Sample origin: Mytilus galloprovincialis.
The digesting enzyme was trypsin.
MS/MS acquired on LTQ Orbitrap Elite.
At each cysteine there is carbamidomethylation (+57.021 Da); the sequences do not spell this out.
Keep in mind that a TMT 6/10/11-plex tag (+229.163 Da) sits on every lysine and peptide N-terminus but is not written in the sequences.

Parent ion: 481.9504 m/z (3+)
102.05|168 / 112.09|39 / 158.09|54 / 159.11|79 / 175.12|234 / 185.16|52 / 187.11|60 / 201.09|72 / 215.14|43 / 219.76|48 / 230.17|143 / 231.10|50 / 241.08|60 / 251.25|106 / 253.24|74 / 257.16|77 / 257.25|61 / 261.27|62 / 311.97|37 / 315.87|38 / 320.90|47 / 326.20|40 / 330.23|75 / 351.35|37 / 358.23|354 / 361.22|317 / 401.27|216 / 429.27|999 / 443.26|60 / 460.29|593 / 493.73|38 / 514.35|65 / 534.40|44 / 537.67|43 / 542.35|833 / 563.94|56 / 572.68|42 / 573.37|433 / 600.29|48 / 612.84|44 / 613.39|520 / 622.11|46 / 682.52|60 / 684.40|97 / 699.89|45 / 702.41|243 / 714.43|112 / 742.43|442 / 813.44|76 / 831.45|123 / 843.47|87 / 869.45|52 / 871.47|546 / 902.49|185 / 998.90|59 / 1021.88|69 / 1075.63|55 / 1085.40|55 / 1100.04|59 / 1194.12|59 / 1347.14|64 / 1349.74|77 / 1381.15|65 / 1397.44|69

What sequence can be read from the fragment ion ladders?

The 3+ precursor ion, m/z 481.9504, has neutral mass 1442.829 Da.

The y ions, taken from the C-terminus, build up from water plus a proton (19.018):
y1 175.12: +156.10 = R
y3 361.22: +186.10 = possibly S + V (order not shown)
y4 460.29: +99.07 = V
y5 573.37: +113.08 = L/I
y6 702.41: +129.04 = E
y7 831.45: +129.04 = E
y8 902.49: +71.04 = A
Last y ion to MH+: 541.35 = possibly R + R, after taking off the terminal +229.16

b ions, from the N-terminus, starting at a proton (1.007):
b1 358.23: +357.22 = Q with the terminal +229.16
b2 429.27: +71.04 = A
b3 542.35: +113.08 = L/I
b4 613.39: +71.04 = A
b5 742.43: +129.04 = E
b6 871.47: +129.04 = E

Reading, N- to C-terminus: QALAEELV{186.10}R (unresolved stretches are given as masses). Any L could be I.

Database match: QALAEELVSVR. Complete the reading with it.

- SV: calculated 186.100, observed 186.10
Whole peptide: calculated 1442.830 Da, measured 1442.829.

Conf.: near certain, 99%
Peak annotations: 175.12 y1+; 361.22 y3+; 460.29 y4+; 573.37 y5+; 702.41 y6+; 831.45 y7+; 902.49 y8+; 358.23 b1+; 429.27 b2+; 542.35 b3+; 613.39 b4+; 742.43 b5+; 871.47 b6+; 158.09 y1-NH3+; 257.16 y2-NH3+; 443.26 y4-NH3+; 684.40 y6-H2O+; 813.44 y7-H2O+; 330.23 a1+; 401.27 a2+; 514.35 a3+; 714.43 a5+; 843.47 a6+; 159.11 VS-CO internal; 187.11 VS internal; 201.09 AE internal; 102.05 imm(E); 112.09 imm(R-NH3); 230.17 tag ion